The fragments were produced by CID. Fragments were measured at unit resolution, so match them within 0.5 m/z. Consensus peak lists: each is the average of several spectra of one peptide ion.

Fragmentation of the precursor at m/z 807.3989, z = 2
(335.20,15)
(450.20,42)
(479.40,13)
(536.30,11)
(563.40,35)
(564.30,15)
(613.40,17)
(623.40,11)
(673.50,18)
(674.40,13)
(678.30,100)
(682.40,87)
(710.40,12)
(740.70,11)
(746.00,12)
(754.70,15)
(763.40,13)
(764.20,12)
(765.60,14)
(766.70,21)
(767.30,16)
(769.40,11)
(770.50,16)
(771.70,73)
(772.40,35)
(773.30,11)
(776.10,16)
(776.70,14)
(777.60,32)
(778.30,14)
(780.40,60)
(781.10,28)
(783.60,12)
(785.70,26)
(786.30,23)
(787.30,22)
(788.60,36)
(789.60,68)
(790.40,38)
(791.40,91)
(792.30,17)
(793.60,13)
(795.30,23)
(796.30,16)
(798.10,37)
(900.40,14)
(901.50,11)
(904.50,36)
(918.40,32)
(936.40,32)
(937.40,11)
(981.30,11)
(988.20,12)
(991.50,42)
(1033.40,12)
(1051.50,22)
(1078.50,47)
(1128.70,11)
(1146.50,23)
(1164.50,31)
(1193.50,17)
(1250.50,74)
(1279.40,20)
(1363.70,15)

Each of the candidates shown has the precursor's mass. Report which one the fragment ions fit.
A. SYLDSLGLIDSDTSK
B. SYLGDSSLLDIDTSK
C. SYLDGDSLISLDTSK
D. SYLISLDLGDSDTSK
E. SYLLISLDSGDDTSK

SYLGDSSLLDIDTSK, labeled B. Series b and y, matched ions: 10 for A, 20 for B, 14 for C, 11 for D and 10 for E.

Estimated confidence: 0.99
Fragment ions: {"335.20": "y3", "450.20": "y4", "563.40": "y5", "678.30": "y6", "791.40": "y7", "904.50": "y8", "991.50": "y9", "1078.50": "y10", "1193.50": "y11", "1250.50": "y12", "1363.70": "y13", "682.40": "y13(2+)", "536.30": "b5", "710.40": "b7", "936.40": "b9", "1051.50": "b10", "1164.50": "b11", "918.40": "b9-H2O", "1033.40": "b10-H2O", "1146.50": "b11-H2O", "798.10": "p-H2O(2+)", "564.30": "y5 isotope", "792.30": "y7 isotope", "937.40": "b9 isotope"}